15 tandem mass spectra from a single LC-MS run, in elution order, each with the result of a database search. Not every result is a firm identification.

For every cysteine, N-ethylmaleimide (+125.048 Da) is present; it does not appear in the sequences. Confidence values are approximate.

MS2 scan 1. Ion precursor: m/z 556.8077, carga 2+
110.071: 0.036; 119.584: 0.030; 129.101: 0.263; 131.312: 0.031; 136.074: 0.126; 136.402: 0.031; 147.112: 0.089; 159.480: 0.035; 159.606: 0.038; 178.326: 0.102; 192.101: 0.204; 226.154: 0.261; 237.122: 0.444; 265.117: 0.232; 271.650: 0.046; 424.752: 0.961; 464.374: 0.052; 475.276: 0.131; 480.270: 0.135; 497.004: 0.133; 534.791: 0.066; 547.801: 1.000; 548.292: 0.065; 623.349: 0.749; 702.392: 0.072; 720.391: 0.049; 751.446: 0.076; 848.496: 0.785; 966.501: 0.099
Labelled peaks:
Imm-H	110.071
y1-H2O	129.101
Imm-Y	136.074
y1	147.112
int PK	226.154
a2	237.122
b2	265.117
y7(2+)	424.752
y8(2+)	475.276
prec-H2O(2+)	547.801
prec-NH3(2+)	548.292
y5	623.349
int PKPEHL	702.392
y6	751.446
y7	848.496
b8	966.501
Peptide candidates:
1. YTPKPEHLK | 0.85
Bond coverage: 5 of 8; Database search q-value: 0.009; Measured neutral mass: 1111.601 Da; Residues whose order the peaks leave open: P5-L8

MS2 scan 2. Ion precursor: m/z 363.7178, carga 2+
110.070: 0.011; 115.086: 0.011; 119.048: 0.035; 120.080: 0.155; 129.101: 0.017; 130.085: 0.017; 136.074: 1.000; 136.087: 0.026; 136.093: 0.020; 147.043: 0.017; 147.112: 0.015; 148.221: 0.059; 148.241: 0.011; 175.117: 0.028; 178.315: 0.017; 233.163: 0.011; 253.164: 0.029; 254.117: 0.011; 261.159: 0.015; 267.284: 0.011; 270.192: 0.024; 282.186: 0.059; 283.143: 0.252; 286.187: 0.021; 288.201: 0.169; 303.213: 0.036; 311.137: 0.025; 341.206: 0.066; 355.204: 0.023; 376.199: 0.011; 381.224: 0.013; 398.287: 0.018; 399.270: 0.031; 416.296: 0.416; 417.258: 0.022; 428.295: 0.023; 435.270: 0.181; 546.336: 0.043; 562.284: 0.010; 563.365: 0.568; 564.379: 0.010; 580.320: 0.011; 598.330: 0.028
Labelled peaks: no ion series assigned
Peptide candidates: not identified
Measured neutral mass: 725.421 Da

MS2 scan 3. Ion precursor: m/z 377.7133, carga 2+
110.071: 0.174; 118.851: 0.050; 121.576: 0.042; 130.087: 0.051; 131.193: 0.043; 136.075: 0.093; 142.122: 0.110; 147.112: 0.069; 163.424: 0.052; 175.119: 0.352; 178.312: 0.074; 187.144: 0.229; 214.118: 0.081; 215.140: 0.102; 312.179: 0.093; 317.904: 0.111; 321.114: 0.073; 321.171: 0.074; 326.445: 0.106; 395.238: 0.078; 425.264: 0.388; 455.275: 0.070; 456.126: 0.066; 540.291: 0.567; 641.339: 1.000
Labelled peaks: no ion series assigned
Peptide candidates: no peptide assigned
Measured neutral mass: 753.412 Da

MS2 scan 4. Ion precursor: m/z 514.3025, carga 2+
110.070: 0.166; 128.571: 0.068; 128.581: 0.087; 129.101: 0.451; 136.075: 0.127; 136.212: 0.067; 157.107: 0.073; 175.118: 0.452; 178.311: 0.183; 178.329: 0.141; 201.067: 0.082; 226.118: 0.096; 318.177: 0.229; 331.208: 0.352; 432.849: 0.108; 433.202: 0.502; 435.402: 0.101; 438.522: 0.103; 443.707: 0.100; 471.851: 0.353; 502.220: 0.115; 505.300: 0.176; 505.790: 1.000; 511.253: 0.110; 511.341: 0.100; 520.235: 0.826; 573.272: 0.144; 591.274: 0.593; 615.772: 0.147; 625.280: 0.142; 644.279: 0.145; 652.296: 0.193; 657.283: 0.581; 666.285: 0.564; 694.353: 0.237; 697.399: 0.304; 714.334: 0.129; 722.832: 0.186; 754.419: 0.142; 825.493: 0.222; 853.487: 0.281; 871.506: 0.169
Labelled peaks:
y1-H2O	157.107
y1	175.118
y3	331.208
prec-H2O(2+)	505.300
prec-NH3(2+)	505.790
b4	511.341
b6	697.399
b7	754.419
a8	825.493
b8	853.487
y8	871.506
Peptide candidates:
1. RLLQGEGVR | 0.75
Measured neutral mass: 1026.590 Da

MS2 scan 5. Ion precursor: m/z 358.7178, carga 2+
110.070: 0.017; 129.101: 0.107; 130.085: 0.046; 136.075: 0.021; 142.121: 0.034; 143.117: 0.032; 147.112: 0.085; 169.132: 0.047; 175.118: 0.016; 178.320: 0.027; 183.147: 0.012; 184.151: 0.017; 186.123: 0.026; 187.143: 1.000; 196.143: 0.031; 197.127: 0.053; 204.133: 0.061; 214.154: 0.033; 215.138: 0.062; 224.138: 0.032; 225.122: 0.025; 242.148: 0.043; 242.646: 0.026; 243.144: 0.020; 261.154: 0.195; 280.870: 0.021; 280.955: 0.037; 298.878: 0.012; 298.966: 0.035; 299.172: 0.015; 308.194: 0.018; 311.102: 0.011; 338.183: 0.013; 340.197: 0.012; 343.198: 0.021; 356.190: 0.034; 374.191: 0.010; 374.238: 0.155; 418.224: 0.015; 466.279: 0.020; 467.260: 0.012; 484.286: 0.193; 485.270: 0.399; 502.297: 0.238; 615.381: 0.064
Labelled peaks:
y1-H2O	129.101
y1-NH3	130.085
y1	147.112
y2-H2O	186.123
a2	187.143
b2-H2O	197.127
y2	204.133
int IQ-CO	214.154
b2	215.138
int IQ	242.148
y3-H2O	243.144
y3	261.154
int QLG	299.172
y6(2+)	308.194
b3	343.198
int QLGG	356.190
y4	374.238
y5-NH3	485.270
y5	502.297
y6	615.381
Peptide candidates:
1. TIQLGGK | 0.95
Bond coverage: 6 of 6; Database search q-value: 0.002; Measured neutral mass: 715.421 Da; Residues whose order the peaks leave open: none

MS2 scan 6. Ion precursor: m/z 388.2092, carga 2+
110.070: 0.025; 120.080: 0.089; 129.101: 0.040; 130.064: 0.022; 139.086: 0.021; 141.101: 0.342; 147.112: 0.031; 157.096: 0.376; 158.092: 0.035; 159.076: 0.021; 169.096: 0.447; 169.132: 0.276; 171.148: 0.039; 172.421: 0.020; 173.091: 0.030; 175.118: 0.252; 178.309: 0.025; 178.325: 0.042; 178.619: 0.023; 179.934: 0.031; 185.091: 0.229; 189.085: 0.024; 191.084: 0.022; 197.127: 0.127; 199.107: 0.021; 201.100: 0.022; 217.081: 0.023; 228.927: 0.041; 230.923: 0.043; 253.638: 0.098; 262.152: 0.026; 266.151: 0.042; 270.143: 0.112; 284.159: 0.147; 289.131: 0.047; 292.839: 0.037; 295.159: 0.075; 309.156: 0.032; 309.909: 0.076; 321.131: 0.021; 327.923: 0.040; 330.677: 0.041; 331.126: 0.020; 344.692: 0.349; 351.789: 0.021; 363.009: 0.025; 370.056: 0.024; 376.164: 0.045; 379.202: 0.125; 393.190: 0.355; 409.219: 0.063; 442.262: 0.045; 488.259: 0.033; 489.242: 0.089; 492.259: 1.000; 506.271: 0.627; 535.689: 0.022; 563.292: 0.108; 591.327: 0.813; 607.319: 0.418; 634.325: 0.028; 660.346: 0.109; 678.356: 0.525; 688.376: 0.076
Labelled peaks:
a2	157.096
y1-NH3	158.092
int PV-CO	169.132
y1	175.118
b2	185.091
int PV	197.127
b3-H2O	266.151
b3	284.159
y2-NH3	289.131
y6(2+)	344.692
y3-NH3	376.164
prec-H2O(2+)	379.202
y3	393.190
y4	492.259
y5	591.327
y6	688.376
Peptide candidates:
1. SPVVSMR | 0.85
Bond coverage: 5 of 6; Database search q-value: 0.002; Measured neutral mass: 774.404 Da; Residues whose order the peaks leave open: S5-M6

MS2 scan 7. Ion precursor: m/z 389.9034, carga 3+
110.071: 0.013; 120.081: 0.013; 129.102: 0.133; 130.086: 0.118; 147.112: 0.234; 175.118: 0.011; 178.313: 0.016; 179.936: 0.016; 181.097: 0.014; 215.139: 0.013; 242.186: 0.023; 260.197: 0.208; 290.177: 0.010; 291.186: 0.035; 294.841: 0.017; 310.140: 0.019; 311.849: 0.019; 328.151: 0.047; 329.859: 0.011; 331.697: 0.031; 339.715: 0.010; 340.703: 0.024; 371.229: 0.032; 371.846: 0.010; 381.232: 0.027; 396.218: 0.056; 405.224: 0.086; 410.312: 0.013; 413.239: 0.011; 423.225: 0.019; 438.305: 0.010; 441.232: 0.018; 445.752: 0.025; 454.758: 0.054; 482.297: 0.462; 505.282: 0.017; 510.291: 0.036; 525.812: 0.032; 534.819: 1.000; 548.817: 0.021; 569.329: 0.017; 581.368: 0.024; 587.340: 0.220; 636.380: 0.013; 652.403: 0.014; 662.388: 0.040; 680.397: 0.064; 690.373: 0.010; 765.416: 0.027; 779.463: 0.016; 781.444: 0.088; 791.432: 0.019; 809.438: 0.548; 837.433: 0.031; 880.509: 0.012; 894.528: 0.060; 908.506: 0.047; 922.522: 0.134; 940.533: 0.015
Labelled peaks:
y1-H2O	129.102
y1-NH3	130.086
y1	147.112
y2-H2O	242.186
y2	260.197
int VAEL	413.239
int PVAEL	510.291
y10-H2O(2+)	525.812
y10(2+)	534.819
a7	652.403
b7-H2O	662.388
b7	680.397
a9	880.509
b9	908.506
Peptide candidates:
1. VAPVAELDLLK | 0.50
Measured neutral mass: 1166.688 Da

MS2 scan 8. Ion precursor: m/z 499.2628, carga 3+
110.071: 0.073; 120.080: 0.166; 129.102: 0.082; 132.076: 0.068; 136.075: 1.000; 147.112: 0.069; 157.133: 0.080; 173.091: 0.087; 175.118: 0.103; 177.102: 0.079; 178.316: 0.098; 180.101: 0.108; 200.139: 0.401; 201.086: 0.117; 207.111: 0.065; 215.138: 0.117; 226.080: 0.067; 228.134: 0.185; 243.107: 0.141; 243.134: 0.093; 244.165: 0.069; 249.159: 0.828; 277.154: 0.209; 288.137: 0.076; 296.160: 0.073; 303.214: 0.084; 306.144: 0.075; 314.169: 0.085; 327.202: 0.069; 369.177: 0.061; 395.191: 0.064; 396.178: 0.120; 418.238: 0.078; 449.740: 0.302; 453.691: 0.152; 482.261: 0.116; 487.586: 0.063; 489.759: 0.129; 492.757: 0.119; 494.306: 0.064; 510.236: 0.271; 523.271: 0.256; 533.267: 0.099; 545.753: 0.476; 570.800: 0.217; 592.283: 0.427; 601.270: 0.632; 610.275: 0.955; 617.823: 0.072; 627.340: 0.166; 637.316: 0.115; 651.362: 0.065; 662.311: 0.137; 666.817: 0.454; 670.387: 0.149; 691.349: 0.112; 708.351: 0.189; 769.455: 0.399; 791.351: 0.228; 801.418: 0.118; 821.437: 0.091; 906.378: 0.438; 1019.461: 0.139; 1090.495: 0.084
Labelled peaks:
Imm-H	110.071
Imm-Y	136.075
y1	175.118
b2-NH3	226.080
b2	243.107
y8(2+)	492.757
y4	523.271
y10(2+)	570.800
y11(2+)	627.340
y5	637.316
y6	708.351
y7	821.437
Peptide candidates:
1. NQLGVYLANPNHR | 0.99
Bond coverage: 8 of 12; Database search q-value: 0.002; Measured neutral mass: 1494.767 Da; Residues whose order the peaks leave open: N1-Q2, G4-V5, P10-H12

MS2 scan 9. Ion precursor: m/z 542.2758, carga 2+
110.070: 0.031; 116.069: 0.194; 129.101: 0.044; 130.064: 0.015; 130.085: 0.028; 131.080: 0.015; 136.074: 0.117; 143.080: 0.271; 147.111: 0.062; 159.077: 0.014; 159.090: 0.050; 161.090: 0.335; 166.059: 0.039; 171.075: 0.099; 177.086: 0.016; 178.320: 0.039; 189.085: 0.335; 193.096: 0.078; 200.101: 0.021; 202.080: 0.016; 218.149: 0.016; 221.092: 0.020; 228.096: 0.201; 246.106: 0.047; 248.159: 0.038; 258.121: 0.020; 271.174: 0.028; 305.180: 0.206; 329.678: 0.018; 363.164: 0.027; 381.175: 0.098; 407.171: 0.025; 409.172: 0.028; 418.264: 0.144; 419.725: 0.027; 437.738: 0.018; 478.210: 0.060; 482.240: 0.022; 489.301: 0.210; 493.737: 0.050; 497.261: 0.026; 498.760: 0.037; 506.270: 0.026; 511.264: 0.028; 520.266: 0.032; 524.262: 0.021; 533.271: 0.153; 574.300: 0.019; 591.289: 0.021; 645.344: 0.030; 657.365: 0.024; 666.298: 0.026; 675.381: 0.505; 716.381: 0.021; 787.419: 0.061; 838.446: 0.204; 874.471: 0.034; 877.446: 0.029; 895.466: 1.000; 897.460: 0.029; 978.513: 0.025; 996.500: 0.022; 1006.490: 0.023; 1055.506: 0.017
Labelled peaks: no ion series assigned
Peptide candidates: unknown
Measured neutral mass: 1082.537 Da

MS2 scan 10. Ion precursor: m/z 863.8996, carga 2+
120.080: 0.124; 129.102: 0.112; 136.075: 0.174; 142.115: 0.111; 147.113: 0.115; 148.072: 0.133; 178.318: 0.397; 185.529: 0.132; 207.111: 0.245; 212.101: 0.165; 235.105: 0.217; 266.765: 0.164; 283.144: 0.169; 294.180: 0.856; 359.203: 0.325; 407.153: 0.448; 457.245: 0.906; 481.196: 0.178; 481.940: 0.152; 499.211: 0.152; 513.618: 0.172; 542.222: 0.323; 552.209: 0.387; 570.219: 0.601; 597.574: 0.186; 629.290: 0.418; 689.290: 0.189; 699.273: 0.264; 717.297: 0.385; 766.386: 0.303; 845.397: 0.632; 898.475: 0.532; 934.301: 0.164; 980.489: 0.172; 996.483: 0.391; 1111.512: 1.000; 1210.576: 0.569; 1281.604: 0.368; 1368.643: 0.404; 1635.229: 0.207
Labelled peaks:
Imm-Y	136.075
b3-H2O	212.101
y3	359.203
b6-H2O	499.211
y6	766.386
y8	996.483
y9	1111.512
y10	1210.576
y11	1281.604
y12	1368.643
Peptide candidates:
1. GATESAVDTEMYISPR | 0.90
Bond coverage: 7 of 15; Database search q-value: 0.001; Measured neutral mass: 1725.785 Da; Residues whose order the peaks leave open: G1-E4, T9-E10, M11-I13, S14-R16

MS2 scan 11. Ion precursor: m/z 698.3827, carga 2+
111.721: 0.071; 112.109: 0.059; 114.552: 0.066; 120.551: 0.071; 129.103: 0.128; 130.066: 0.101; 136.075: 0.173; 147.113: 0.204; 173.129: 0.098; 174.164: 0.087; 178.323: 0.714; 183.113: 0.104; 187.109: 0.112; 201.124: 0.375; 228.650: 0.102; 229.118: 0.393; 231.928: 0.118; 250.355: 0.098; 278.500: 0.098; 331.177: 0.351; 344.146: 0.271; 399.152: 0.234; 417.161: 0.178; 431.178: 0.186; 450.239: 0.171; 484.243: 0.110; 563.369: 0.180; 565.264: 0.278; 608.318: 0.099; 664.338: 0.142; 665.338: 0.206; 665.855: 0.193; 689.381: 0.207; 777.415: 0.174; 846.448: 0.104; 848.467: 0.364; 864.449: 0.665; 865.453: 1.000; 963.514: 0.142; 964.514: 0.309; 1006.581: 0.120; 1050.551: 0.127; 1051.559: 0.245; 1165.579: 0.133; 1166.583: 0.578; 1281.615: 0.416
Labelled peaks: no ion series assigned
Peptide candidates: not identified
Measured neutral mass: 1394.751 Da

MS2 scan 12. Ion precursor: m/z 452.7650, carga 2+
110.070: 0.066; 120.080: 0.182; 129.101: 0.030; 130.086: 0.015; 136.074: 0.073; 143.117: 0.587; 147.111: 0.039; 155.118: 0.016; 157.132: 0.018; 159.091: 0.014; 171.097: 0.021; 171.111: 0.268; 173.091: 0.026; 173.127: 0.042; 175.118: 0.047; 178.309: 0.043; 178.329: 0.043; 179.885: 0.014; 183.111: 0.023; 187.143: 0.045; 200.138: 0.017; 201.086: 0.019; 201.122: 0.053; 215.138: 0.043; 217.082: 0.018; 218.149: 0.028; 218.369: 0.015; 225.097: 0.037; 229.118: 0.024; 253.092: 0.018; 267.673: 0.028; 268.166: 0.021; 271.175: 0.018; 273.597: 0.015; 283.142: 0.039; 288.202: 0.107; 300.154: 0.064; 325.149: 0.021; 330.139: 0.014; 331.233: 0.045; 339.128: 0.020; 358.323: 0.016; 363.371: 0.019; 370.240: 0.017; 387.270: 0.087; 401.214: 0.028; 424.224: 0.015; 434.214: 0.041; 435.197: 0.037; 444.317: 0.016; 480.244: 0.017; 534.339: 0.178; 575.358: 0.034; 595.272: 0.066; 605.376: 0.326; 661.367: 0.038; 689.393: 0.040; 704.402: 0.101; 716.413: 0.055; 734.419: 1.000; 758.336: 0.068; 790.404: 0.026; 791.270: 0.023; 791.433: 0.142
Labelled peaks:
Imm-F	120.080
a2	143.117
b2	171.111
int EA-CO	173.091
y1	175.118
int EA	201.086
int VE-CO	201.122
int VE	229.118
y4(2+)	267.673
y2-NH3	271.175
y2	288.202
b3	300.154
y3-NH3	370.240
y3	387.270
y4	534.339
y5	605.376
y6-H2O	716.413
y6	734.419
Peptide candidates:
1. AVEAFVLR | 0.95
Bond coverage: 6 of 7; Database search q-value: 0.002; Measured neutral mass: 903.515 Da; Residues whose order the peaks leave open: A1-V2

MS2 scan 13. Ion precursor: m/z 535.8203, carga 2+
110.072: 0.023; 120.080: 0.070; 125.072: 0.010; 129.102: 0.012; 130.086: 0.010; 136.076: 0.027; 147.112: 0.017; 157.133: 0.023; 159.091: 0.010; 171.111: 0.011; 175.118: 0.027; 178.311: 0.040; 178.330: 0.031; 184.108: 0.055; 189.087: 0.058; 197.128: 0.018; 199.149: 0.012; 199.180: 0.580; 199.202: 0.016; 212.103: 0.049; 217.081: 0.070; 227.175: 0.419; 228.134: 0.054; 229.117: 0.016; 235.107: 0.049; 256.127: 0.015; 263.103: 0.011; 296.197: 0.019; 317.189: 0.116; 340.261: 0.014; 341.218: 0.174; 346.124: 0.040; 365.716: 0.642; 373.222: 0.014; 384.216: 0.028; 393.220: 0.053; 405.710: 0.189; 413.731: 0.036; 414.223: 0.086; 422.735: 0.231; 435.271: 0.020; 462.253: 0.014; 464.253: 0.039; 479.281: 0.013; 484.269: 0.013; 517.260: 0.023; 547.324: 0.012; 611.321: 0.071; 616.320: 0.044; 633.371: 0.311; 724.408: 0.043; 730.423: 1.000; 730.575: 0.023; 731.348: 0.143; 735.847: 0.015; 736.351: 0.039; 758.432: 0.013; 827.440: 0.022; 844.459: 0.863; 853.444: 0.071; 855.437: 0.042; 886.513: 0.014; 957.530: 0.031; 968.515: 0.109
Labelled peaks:
Imm-F	120.080
y1	175.118
int NP-CO	184.108
a2	199.180
int NP	212.103
b2	227.175
int LN	228.134
y5(2+)	317.189
b3	341.218
y6(2+)	365.716
y7-H2O(2+)	413.731
y7-NH3(2+)	414.223
y7(2+)	422.735
y3	435.271
y8(2+)	479.281
y5	633.371
y6	730.423
y7-NH3	827.440
y7	844.459
Peptide candidates:
1. LLNPPTFLR | 0.90
Bond coverage: 6 of 8; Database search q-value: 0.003; Measured neutral mass: 1069.626 Da; Residues whose order the peaks leave open: P5-T6, F7-L8

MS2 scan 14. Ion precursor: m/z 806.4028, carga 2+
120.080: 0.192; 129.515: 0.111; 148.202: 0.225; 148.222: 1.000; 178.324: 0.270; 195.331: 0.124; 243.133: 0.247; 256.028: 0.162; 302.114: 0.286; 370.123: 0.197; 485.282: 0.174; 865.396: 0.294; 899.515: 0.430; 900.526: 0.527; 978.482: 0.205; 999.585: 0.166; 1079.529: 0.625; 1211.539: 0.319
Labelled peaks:
Imm-F	120.080
b3-NH3	302.114
y7	865.396
y8	978.482
y9	1079.529
Peptide candidates:
1. GNFTITLSDDYPLR | 0.60
Measured neutral mass: 1610.791 Da

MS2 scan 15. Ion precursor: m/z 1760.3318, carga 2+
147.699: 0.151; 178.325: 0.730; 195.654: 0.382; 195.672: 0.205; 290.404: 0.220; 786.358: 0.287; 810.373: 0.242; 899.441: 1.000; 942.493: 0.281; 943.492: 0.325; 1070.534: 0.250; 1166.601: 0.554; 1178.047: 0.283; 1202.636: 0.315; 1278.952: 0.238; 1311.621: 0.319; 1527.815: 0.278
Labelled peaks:
b8	786.358
b9	899.441
y11	1070.534
b12	1166.601
Peptide candidates:
1. AQQMQAAGIPGIPPYMPGAPM[Oxidation]YYGPAGYPQPGAR | 0.30
2. AQQMQAAGIPGIPPYM[Oxidation]PGAPMYYGPAGYPQPGAR | 0.25
Same sequence; the site is what is uncertain.
Measured neutral mass: 3518.649 Da

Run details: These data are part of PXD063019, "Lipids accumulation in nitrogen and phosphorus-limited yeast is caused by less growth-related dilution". Species listed for the study: Yarrowia lipolytica and Rhodotorula toruloides. Sample conditions: strain: IFO0880; material: cells; method: label-free data-dependent acquisition, Orbitrap Fusion Lumos. Cleavage enzyme: trypsin. The fragments were produced by HCD.